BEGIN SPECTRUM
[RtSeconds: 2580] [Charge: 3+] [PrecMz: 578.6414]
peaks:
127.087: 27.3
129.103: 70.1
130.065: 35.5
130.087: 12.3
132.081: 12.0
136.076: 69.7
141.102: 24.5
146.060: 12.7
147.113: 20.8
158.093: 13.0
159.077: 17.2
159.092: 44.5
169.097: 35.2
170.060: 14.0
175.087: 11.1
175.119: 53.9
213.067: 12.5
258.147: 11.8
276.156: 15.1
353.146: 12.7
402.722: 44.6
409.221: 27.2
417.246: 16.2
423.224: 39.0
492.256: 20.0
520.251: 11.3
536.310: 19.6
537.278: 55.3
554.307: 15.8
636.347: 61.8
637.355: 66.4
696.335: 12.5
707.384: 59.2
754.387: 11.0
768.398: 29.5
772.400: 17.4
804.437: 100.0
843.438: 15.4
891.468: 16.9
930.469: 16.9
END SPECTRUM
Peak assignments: {"175.119": "y1 +R", "409.221": "y3 +SF", "537.278": "y4 +Q", "636.347": "y5 +V", "707.384": "y6 +A", "804.437": "y7 +P", "402.722": "y7++", "891.468": "y8 +S", "772.400": "b7", "843.438": "b8 +A", "930.469": "b9 +S", "158.093": "y1-NH3", "520.251": "y4-NH3", "754.387": "b7-H2O", "141.102": "internal PA-CO", "159.077": "internal AS", "169.097": "internal PA", "159.092": "immonium W"}
Suggested sequence: KPIDW[Trp->Kynurenin]GAASPAVQSFR (confidence 0.80)
Precursor neutral mass: 1732.902 Da

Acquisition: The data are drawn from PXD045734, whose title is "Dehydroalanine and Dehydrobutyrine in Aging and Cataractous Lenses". Organism of origin: Homo sapiens. Recorded for this sample: material: lens fiber cells; extract: urea-soluble fraction; lens region: inner nucleus. Cleaved with trypsin. Instrument: Q Exactive; fragmentation: HCD.